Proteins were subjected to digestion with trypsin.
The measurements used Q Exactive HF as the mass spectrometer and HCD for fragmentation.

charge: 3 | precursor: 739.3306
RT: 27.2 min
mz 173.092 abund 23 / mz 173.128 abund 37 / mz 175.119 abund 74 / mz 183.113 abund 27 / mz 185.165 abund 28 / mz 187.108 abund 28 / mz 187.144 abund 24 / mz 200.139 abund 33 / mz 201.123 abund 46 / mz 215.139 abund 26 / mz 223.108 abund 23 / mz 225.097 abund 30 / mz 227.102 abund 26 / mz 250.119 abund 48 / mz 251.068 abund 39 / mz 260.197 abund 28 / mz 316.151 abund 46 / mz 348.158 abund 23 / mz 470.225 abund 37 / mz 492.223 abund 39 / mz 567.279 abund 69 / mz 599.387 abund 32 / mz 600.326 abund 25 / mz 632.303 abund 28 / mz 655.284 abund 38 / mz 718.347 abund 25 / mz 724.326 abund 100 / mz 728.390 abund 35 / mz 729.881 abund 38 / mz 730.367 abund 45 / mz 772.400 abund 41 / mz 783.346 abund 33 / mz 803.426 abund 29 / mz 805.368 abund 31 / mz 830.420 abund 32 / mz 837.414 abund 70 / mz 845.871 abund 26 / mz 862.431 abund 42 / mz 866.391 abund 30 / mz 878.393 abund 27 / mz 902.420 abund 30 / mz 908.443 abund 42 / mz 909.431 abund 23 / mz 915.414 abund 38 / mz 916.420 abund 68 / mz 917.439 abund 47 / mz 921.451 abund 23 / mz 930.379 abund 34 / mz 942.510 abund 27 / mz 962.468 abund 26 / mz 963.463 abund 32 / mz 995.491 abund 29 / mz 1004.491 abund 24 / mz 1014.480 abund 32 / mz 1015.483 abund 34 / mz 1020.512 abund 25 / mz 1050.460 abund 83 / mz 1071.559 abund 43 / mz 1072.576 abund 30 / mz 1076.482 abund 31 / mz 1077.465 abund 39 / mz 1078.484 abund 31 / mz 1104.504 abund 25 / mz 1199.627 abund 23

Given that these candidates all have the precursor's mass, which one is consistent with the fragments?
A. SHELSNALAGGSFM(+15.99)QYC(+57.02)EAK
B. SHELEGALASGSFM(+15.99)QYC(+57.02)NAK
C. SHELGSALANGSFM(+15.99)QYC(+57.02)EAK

The answer is B, SHELEGALASGSFM(+15.99)QYC(+57.02)NAK. For the b and y ions, the match counts are 1 for A, 10 for B and 1 for C.

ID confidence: secure
Assigned peaks: 492.223: y4, 655.284: y5 +Y, 783.346: y6 +Q, 930.379: y7 +M(+15.99), 1077.465: y8 +F, 225.097: b2 +SH, 724.326: b7, 837.414: b8 +L, 908.443: b9 +A, 995.491: b10 +S, 200.139: y2-H2O, 201.123: y2-NH3, 866.391: y16-H2O++